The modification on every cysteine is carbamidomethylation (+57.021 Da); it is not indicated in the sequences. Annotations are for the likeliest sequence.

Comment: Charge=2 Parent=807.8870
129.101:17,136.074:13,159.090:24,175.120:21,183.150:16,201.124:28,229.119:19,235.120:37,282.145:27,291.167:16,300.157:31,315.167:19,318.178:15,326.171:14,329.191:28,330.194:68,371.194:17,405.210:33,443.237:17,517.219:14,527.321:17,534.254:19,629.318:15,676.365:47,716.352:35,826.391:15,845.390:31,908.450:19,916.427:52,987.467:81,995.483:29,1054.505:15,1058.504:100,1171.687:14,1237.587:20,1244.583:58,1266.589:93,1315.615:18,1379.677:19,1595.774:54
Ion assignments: 175.120 y1 +R, 329.191 y3 +PG, 443.237 y4 +N, 629.318 y5 +W, 716.352 y6 +S, 845.390 y7 +E, 916.427 y8 +A, 987.467 y9 +A, 1058.504 y10 +A, 1244.583 y11 +W, 1315.615 y12 +A, 229.119 b2 +EV, 300.157 b3 +A, 371.194 b4 +A, 282.145 b3-H2O, 201.124 a2, 159.090 Imm-W
Plausible peptides: {"EVAAWAAAESWNPGR": 0.99}
Theoretical neutral mass: 1613.7587 Da
Precursor mass error: +0.5 ppm
Bond coverage: 12 of 14
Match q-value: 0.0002
Protein: Acetyltransferase (GNAT) family protein (SRIMR7_06550, A0ABY3YWB4)
Location: 53-67
Protein's organism: Streptomyces rimosus
Observed mass: 1613.759 Da
Residues whose order the peaks leave open: E1-V2, P13-G14

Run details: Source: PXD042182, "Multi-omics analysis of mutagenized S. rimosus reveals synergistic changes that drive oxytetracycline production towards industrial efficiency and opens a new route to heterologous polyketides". The sample was sourced from Streptomyces rimosus subsp. rimosus. Experimental condition: material: cells. Proteolysis: trypsin. The mass spectrometer was Q Exactive HF. Fragment peaks have been charge-reduced to 1+ wherever their charge could be determined.